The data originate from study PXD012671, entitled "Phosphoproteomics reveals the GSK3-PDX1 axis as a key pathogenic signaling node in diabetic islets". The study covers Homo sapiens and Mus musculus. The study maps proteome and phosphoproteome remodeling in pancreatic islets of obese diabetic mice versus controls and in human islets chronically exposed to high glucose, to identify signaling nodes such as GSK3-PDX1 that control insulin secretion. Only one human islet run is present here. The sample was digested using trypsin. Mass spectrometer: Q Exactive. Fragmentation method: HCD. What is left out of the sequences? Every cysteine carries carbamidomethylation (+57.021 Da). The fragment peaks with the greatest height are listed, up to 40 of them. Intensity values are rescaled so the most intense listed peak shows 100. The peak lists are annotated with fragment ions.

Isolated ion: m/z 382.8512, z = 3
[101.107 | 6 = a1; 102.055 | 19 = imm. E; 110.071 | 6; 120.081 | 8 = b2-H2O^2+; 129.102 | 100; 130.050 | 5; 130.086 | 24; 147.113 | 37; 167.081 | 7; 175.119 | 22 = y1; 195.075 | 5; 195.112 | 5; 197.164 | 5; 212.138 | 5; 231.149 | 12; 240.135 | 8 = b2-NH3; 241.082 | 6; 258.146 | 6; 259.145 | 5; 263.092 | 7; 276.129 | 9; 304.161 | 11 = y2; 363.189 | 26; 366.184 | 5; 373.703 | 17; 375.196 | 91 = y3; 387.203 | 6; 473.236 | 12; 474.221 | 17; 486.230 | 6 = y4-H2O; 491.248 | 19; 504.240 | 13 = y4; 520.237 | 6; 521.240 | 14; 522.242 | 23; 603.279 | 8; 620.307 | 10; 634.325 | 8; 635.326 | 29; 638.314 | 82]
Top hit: KQQEEEAER, confident
PTMs: none
Precursor mass error: +0.4 ppm
Share of listed intensity explained: 26%
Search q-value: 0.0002